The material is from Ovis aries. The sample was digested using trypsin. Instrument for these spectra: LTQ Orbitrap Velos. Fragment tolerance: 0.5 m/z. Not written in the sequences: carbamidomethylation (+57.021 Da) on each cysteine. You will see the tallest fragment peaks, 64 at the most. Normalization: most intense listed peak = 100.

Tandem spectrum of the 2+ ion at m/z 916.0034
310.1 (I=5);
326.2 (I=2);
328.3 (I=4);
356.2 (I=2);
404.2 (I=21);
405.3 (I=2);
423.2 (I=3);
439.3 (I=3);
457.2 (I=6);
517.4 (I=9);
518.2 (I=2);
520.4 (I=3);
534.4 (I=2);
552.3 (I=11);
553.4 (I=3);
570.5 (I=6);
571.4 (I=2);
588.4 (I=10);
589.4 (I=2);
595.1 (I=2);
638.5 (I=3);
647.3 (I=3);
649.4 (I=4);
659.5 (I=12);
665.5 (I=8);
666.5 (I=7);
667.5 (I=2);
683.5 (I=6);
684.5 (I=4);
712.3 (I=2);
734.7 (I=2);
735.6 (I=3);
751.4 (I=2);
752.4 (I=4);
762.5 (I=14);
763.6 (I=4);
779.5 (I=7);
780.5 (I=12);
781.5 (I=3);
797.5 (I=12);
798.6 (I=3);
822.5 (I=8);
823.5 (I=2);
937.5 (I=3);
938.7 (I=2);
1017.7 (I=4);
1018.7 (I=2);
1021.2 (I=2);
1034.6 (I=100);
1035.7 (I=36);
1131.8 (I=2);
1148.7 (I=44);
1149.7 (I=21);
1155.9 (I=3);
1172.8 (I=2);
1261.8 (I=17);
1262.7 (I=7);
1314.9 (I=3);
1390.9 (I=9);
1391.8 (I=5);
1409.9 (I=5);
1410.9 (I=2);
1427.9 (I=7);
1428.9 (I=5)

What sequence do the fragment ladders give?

The neutral mass calculated from the precursor m/z 916.0034 and charge 2+ is 1829.992 Da.

y ladder from the C-terminus, baseline water + proton = 19.018:
y 404.2: +385.2 = a gap (residues unknown)
y 517.4: +113.2 = L/I
y 588.4: +71.0 = A
y 659.5: +71.1 = A
y 822.5: +163.0 = Y
y 937.5: +115.0 = D
y 1034.6: +97.1 = P
y 1148.7: +114.1 = N
y 1261.8: +113.1 = L/I
y 1390.9: +129.1 = E
Last y ion to whole peptide (MH+): 440.1 = a gap (residues unknown)

b-ion ladder, read starting at the N-terminus, from a single proton (1.007):
b 328.3: +327.3 = a gap (residues unknown)
b 683.5: +355.2 = a gap (residues unknown)
b 797.5: +114.0 = N
b 1172.8: +375.3 = a gap (residues unknown)
b 1314.9: +142.1 = maybe A + A
b 1427.9: +113.0 = L/I
Beyond the last b ion, up to the whole peptide (MH+, less water): 385.1 = a gap (residues unknown)

The complement of y 1390.9 lies 112.8 from b 328.3: L/I

Result: [327.3 Da]LELNPDYAAL[385.2 Da], incomplete where a mass is shown. L stands for leucine or isoleucine, which have the same mass.

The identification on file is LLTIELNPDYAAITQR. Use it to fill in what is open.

The gap of 327.3 is LLT, calculated 327.216.
The gap of 385.2 is TQR, calculated 385.207.
Peptide mass: 1829.989 Da (calculated).

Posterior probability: 99%
Explained peaks:
m/z 328.3: b3
m/z 404.2: y3
m/z 405.3: y3 M+1
m/z 517.4: y4
m/z 518.2: y4 M+1
m/z 552.3: b5-H2O
m/z 588.4: y5
m/z 589.4: y5 M+1
m/z 659.5: y6
m/z 665.5: b6-H2O
m/z 683.5: b6
m/z 752.4: y13++
m/z 779.5: b7-H2O
m/z 780.5: b7-NH3
m/z 781.5: b7-NH3 M+1
m/z 797.5: b7
m/z 798.6: b7 M+1
m/z 822.5: y7
m/z 823.5: y7 M+1
m/z 937.5: y8
m/z 938.7: y8 M+1
m/z 1017.7: y9-NH3
m/z 1018.7: y9-NH3 M+1
m/z 1034.6: y9
m/z 1035.7: y9 M+1
m/z 1148.7: y10
m/z 1149.7: y10 M+1
m/z 1172.8: b10
m/z 1261.8: y11
m/z 1262.7: y11 M+1
m/z 1314.9: b12
m/z 1390.9: y12
m/z 1391.8: y12 M+1
m/z 1409.9: b13-H2O
m/z 1427.9: b13
m/z 1428.9: b13 M+1